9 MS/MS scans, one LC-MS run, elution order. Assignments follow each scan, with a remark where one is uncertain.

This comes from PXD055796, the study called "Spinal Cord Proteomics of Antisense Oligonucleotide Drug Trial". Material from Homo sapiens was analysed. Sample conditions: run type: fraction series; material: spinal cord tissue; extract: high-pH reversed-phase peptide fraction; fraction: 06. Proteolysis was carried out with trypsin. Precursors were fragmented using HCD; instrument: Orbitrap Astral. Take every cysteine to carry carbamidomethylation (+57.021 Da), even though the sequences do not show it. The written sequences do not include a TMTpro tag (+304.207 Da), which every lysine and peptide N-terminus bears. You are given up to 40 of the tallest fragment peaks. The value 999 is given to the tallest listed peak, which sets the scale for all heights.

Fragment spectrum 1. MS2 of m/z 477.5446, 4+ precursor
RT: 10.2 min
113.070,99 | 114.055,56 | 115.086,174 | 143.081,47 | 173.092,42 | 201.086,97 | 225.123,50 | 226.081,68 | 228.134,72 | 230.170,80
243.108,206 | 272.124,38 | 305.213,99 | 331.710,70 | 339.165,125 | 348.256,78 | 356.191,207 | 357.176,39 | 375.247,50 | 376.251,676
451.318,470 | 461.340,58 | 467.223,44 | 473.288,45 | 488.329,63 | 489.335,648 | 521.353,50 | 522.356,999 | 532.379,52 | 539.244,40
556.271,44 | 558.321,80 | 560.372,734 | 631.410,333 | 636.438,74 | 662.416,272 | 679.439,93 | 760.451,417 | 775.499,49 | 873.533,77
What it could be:
1. ALAAELNQLR(cit)AK | 0.90
Fragment assignments: [(522.36, "y2"), (560.37, "b3"), (376.25, "b1"), (489.34, "b2"), (451.32, "y1"), (760.45, "b5"), (631.41, "b4"), (662.42, "y3-17"), (356.19, "int(LNQ)"), (243.11, "int(NQ)"), (115.09, "int(AA-28)"), (339.17, "int(ELN-18)"), (305.21, "intact tag"), (201.09, "int(AE)"), (679.44, "y3"), (348.26, "a1"), (873.53, "b6"), (228.13, "int(LN)"), (331.71, "y3-17(2+)"), (461.34, "a2"), (532.38, "a3"), (775.50, "y4-17"), (143.08, "int(AA)"), (473.29, "parent-17(4+)"), (173.09, "int(AE-28)"), (357.18, "int(ELN)"), (272.12, "int(AAE)")]

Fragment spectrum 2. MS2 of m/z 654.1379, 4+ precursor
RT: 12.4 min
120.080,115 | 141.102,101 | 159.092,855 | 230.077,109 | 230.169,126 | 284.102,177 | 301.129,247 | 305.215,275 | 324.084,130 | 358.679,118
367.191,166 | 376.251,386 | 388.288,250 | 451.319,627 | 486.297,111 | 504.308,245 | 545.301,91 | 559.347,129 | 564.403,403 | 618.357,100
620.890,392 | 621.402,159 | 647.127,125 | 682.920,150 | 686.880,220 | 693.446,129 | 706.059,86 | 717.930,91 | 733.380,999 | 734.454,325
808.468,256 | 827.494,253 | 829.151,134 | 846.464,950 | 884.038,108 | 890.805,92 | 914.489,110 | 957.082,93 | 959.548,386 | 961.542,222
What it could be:
1. AQNDLIWNIKDELK isolated at M+1 | 0.99
Fragment assignments: [(733.38, "b4"), (846.46, "b5"), (159.09, "W immonium"), (451.32, "y1"), (564.40, "y2"), (620.89, "y5(2+)"), (959.55, "b6"), (376.25, "b1"), (734.45, "y7(2+)"), (305.22, "intact tag"), (808.47, "y4"), (827.49, "y8(2+)"), (301.13, "int(WN)"), (504.31, "b2"), (693.45, "y3"), (486.30, "b2-18"), (230.08, "int(ND)"), (884.04, "y9(2+)"), (618.36, "b3")]

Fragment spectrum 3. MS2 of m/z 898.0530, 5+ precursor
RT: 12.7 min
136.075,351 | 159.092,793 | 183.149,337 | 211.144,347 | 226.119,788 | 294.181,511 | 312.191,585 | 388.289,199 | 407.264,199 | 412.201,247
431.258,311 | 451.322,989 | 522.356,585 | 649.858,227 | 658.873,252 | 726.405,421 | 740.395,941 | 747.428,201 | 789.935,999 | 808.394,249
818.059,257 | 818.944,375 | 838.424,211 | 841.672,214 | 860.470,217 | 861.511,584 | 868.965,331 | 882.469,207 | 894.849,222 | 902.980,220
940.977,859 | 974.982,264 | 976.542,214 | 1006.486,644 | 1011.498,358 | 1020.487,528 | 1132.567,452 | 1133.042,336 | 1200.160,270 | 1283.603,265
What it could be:
1. KFCAGGSYVGEDCPQWMVPITISTSEDPNQAK isolated at M+1 | 0.90
Fragment assignments: [(789.94, "b9(2+)"), (451.32, "y1"), (740.40, "b8(2+)"), (159.09, "W immonium"), (226.12, "int(PQ)"), (312.19, "int(PIT)"), (522.36, "y2"), (861.51, "y5"), (1020.49, "b13(2+)"), (294.18, "int(PIT-18)"), (1011.50, "b13-18(2+)"), (136.08, "Y immonium"), (211.14, "int(PI)"), (183.15, "int(PI-28)"), (1133.04, "b15(2+)"), (431.26, "y5(2+)"), (658.87, "b7(2+)"), (412.20, "int(PQW)"), (649.86, "b7-18(2+)"), (902.98, "y14(2+)"), (976.54, "y6"), (747.43, "y4-17")]

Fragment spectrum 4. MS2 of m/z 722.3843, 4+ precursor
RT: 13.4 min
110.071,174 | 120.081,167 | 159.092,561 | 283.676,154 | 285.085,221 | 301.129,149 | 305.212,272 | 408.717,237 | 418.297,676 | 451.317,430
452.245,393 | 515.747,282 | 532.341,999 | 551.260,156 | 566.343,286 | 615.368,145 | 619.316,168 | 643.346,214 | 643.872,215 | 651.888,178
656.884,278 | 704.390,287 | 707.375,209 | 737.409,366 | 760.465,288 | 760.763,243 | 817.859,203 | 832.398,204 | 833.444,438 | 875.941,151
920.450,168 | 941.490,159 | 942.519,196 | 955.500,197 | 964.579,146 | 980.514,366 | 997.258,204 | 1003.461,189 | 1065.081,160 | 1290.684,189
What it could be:
1. INWDQPAEAIHN(deam)WIRGNDK | 0.40
2. INWDQPAEAIHNWIRGN(deam)DK | 0.10
3. INWDQ(deam)PAEAIHNWIRGNDK | 0.10
Fragment assignments for the first candidate: [(532.34, "b2"), (418.30, "b1"), (159.09, "W immonium"), (833.44, "b4"), (451.32, "y1"), (737.41, "y4"), (566.34, "y2"), (305.21, "intact tag"), (1290.68, "y8-17"), (110.07, "H immonium"), (619.32, "int(PAEAIH)"), (283.68, "y2(2+)")]

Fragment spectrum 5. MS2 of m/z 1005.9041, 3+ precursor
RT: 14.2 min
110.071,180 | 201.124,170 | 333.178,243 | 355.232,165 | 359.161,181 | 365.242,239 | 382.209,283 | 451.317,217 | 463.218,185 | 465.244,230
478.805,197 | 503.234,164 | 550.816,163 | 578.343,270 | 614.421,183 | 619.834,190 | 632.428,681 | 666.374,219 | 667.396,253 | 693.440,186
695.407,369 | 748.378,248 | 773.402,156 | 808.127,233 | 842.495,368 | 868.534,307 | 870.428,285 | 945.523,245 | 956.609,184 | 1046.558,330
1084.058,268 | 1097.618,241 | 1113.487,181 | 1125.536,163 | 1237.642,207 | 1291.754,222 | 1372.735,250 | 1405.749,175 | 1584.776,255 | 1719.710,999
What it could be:
1. ITIPVQTFSN(deam)LQIRETSLDTK isolated at M+2 | 0.45
2. ITIPVQTFSNLQ(deam)IRETSLDTK isolated at M+2 | 0.25
3. ITIPVQTFSNLQIRETSLDTK isolated at M+3 | 0.10
A deamidated peptide is hard to tell from a heavier isotope of the unmodified one.
Fragment assignments for the first candidate: [(632.43, "b3"), (667.40, "y3"), (1291.75, "b9"), (451.32, "y1"), (956.61, "b6"), (614.42, "b3-18")]

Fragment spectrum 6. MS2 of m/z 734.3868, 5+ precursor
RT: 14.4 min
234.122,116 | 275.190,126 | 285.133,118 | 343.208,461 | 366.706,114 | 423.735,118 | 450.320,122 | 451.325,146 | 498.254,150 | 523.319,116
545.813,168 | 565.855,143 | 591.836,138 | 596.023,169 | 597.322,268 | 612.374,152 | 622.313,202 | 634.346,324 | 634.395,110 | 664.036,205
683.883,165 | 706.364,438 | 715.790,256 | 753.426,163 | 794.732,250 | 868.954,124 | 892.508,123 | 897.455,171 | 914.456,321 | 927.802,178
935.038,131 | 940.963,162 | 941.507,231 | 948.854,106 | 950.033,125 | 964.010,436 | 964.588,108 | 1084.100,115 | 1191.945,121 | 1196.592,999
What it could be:
1. GTGGGPGGPEGGDAEGPITALTFLYLPRPPADPAR isolated at M+2 | 0.60
Fragment assignments: [(343.21, "y3"), (706.36, "y7-17"), (634.35, "b5"), (941.51, "y17-17(2+)"), (950.03, "y17(2+)")]

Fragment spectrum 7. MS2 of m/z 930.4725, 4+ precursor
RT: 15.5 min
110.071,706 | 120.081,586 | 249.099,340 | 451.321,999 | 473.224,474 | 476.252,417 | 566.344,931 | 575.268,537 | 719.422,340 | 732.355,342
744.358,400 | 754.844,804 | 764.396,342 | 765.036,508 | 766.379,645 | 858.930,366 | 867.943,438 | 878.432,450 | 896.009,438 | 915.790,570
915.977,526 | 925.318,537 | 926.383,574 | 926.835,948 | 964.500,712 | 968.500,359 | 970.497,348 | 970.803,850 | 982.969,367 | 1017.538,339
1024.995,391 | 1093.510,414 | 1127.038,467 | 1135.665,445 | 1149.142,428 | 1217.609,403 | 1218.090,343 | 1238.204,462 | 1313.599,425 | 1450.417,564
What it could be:
1. EMDQHFGMVELLNNTANSLLSVCEIDK isolated at M+3 | 0.80
Fragment assignments: [(451.32, "y1"), (566.34, "y2"), (754.84, "b10(2+)"), (110.07, "H immonium"), (120.08, "F immonium"), (575.27, "b7(2+)"), (473.22, "b5(2+)"), (867.94, "b12(2+)"), (858.93, "b12-18(2+)"), (968.50, "y5")]

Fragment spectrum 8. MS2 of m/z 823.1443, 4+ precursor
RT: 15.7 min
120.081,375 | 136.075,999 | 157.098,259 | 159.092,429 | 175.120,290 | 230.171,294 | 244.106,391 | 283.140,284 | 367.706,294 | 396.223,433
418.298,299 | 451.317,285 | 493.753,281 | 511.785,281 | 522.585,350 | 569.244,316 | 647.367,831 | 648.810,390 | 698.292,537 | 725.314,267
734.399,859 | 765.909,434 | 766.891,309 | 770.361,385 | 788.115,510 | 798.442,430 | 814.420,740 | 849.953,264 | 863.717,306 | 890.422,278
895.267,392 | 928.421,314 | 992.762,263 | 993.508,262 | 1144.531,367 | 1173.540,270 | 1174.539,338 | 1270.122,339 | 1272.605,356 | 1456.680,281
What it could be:
1. LNDSYSCLGWFSPGQVFVLDEYCAR isolated at M+2 | 0.90
Fragment assignments: [(136.08, "Y immonium"), (734.40, "b4"), (647.37, "b3"), (698.29, "y5"), (159.09, "W immonium"), (120.08, "F immonium"), (1144.53, "b7"), (569.24, "y4"), (418.30, "b1"), (175.12, "y1"), (283.14, "int(PGQ)"), (1456.68, "y12")]

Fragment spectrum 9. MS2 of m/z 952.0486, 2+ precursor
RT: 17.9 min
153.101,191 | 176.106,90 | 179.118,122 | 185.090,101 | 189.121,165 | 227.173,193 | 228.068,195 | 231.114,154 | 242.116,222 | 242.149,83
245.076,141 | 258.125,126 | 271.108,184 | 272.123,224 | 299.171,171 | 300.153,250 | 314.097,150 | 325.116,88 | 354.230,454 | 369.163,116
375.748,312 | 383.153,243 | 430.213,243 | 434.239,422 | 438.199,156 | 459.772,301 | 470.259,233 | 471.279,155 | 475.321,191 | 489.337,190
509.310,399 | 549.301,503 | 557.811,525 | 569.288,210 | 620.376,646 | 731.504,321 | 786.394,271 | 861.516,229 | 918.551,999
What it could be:
1. ALMLQGVDLLADAVAV | 0.60
Fragment assignments: [(918.55, "b6"), (620.38, "b3"), (300.15, "int(LAD)"), (430.21, "int(MLQG)"), (861.52, "b5"), (272.12, "int(GVD)"), (489.34, "b2"), (299.17, "int(LQG)"), (189.12, "y2"), (242.15, "int(AVA)")]